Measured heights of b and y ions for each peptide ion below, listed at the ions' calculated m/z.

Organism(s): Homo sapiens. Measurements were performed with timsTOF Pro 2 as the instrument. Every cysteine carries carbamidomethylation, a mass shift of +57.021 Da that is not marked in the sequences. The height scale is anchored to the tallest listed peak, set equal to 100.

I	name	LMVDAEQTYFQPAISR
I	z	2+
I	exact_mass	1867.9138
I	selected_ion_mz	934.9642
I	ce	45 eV
375.235(100) y3+,530.264(86) b5+,543.325(12) y5+,659.307(36) b6+,671.383(12) y6+,787.365(76) b7+,
818.452(76) y7+,888.413(62) b8+,981.515(44) y8+,1082.563(62) y9+,1198.545(72) b10+,1210.621(12) y10+
END

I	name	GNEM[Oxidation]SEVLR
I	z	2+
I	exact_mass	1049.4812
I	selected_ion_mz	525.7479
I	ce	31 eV
288.203(32) y2+,301.114(63) b3+,387.271(47) y3+,448.150(16) b4+,516.314(57) y4+,603.346(100) y5+,
664.224(16) b6+,750.381(33) y6+,763.293(17) b7+,879.424(35) y7+
END

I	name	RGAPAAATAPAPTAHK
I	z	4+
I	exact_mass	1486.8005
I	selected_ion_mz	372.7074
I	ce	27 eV
284.172(60) y2+,382.220(43) b4+,453.257(100) b5+,456.257(47) y4+,524.294(57) b6+,553.309(98) y5+,
595.331(51) b7+,624.346(90) y6+,696.379(36) b8+,721.399(57) y7+,767.416(36) b9+
END

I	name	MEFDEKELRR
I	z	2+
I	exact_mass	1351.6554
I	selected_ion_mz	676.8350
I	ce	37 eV
261.090(100) b2+,523.186(53) b4+,573.347(73) y4+,652.228(73) b5+,701.442(40) y5+,945.511(70) y7+
END

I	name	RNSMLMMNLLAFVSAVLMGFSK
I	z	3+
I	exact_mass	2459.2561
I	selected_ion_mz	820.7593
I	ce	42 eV
569.275(48) y5+,602.308(40) b5+,733.348(100) b6+,864.389(52) b7+,939.497(17) y9+,978.432(34) b8+,
1038.565(25) y10+,1052.047(58) y19++,1091.516(67) b9+,1256.671(66) y12+
END

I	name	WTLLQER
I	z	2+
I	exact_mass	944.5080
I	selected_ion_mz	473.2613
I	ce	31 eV
304.162(38) y2+,432.220(60) y3+,514.302(68) b4+,545.304(46) y4+,658.388(93) y5+,759.436(100) y6+
END

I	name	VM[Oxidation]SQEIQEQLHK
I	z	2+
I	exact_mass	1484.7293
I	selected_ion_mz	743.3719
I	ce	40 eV
247.111(43) b2+,284.172(66) y2+,334.143(36) b3+,397.256(80) y3+,462.202(47) b4+,525.314(19) y4+,
591.244(76) b5+,654.357(100) y5+,704.328(45) b6+,782.416(82) y6+,832.387(43) b7+,895.500(99) y7+,
961.430(63) b8+,1024.542(42) y8+,1089.488(8) b9+,1152.601(15) y9+,1202.572(15) b10+,1239.633(69) y10+,
1339.631(50) b11+
END

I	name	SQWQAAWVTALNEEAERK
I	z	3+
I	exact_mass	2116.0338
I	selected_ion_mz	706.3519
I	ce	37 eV
432.257(27) y3+,503.294(24) y4+,530.236(88) b4+,758.891(100) y13++,858.389(32) b7+,858.439(76) y15++,
875.422(62) y7+,951.479(96) y16++,988.506(51) y8+,1160.591(47) y10+,1259.659(44) y11+,1445.738(12) y12+,
1587.812(25) y14+
END

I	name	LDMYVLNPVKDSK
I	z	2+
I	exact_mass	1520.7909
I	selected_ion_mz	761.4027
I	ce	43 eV
229.118(36) b2+,349.172(56) y3+,360.159(98) b3+,477.267(71) y4+,523.222(62) b4+,576.335(30) y5+,
622.291(58) b5+,673.388(73) y6+,735.375(72) b6+,787.431(100) y7+,849.417(55) b7+,900.515(66) y8+,
999.583(52) y9+,1162.647(27) y10+,1173.634(16) b10+,1288.661(51) b11+,1293.687(25) y11+
END

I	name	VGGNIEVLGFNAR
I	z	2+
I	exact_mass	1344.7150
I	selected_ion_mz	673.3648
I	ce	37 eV
328.162(76) b4+,564.289(89) y5+,669.357(74) b7+,677.373(96) y6+,776.441(70) y7+,905.484(100) y8+,
1018.568(36) y9+,1189.632(89) y11+,1246.654(57) y12+
END

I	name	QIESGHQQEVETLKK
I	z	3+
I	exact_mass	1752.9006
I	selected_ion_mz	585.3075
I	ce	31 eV
275.208(26) y2+,458.225(44) b4+,489.340(39) y4+,618.382(35) y5+,620.338(37) y10++,648.849(33) y11++,
692.365(35) y12++,717.451(29) y6+,756.886(100) y13++,804.405(31) b14++,813.428(45) y14++,846.493(30) y7+,
974.552(36) y8+,1102.610(35) y9+
END

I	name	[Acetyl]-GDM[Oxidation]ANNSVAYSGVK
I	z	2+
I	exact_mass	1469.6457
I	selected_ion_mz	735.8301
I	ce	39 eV
362.102(94) b3+,390.235(85) y4+,547.182(80) b5+,553.298(62) y5+,624.335(43) y6+,661.225(57) b6+,
723.404(43) y7+,748.257(100) b7+,810.436(28) y8+,924.479(69) y9+,1038.521(47) y10+,1081.426(63) b10+,
1109.559(71) y11+
END